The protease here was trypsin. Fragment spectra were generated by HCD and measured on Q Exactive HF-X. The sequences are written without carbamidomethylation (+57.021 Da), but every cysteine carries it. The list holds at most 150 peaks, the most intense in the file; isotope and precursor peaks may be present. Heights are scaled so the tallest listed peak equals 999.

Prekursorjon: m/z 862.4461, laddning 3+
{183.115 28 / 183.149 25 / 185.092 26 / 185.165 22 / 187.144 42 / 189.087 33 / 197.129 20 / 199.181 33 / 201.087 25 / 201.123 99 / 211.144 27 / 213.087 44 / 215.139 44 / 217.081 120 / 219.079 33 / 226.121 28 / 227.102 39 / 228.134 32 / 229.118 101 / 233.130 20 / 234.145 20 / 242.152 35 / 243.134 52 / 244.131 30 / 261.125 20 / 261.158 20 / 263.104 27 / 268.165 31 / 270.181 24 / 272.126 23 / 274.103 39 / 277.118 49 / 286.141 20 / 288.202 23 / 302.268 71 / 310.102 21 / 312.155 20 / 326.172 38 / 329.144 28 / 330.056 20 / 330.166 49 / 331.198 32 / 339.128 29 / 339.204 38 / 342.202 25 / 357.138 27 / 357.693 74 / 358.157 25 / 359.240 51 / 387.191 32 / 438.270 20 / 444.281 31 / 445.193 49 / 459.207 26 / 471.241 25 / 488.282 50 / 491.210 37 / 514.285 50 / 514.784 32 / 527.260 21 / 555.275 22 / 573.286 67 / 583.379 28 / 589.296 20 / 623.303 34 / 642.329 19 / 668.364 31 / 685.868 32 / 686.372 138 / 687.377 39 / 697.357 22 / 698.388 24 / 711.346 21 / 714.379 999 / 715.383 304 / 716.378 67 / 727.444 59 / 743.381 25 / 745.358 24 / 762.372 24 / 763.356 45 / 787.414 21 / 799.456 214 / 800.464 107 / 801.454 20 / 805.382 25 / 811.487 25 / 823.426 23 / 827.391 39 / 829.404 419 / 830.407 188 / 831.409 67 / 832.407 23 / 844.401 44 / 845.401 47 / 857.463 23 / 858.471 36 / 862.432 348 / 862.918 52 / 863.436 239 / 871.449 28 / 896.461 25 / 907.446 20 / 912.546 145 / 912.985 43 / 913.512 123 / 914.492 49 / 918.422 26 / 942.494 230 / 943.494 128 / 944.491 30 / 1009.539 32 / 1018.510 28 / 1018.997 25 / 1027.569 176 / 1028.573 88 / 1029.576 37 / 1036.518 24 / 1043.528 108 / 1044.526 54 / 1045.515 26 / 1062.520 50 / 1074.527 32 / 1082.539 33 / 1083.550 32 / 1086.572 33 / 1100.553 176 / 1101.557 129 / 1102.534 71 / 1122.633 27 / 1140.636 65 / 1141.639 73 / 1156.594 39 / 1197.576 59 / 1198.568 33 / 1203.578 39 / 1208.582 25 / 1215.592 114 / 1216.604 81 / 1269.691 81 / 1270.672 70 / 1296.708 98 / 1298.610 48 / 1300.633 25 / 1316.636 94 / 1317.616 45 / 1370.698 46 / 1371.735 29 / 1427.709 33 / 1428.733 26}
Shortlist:
#1 TDLDKLIIDLETDGTLDPEEAIR	very strong
Modified residues: none; Chemical formula: C111H185N27O43; Theoretical neutral mass: 2584.3120 Da; Precursor mass error: +1.7 ppm; Matched intensity: 63%; Stretches of unproven order: T1-D2, P18-E19, I22-R23
Marked peaks:
internal DP-CO: 185.09
internal TL-CO: 187.14
a2: 189.09
internal TL-H2O: 197.13
internal EA: 201.09
internal DL-CO: 201.12
internal DP: 213.09
internal TL: 215.14
b2: 217.08
internal PE: 227.10
internal DL: 229.12
internal LE: 243.13
internal DK: 244.13
internal TDG: 274.10
y2: 288.20
b3-H2O: 312.16
internal LDP: 326.17
b3: 330.17
internal IID: 342.20
y6^2: 357.69
y3: 359.24
b4: 445.19
internal DLET: 459.21
y4: 488.28
b9^2: 514.29
b9^2+i: 514.78
b5-H2O: 555.28
b5: 573.29
b6-H2O: 668.36
b12^2: 685.87
b6: 686.37
b6+i: 687.38
y6-NH3: 697.36
y6: 714.38
y6+i: 715.38
b13^2: 743.38
b7: 799.46
b7+i: 800.46
y7: 829.40
y7+i: 830.41
y7+2i: 831.41
y7+3i: 832.41
b8: 912.55
y8: 942.49
y8+i: 943.49
y8+2i: 944.49
b9: 1027.57
b9+i: 1028.57
b9+2i: 1029.58
y9: 1043.53
y9+i: 1044.53
y10-H2O: 1082.54
y10-H2O+i: 1083.55
y10: 1100.55
y10+i: 1101.56
b10-H2O: 1122.63
b10: 1140.64
b10+i: 1141.64
y11-H2O: 1197.58
y11: 1215.59
y11+i: 1216.60
b11: 1269.69
y12-H2O: 1298.61
y12: 1316.64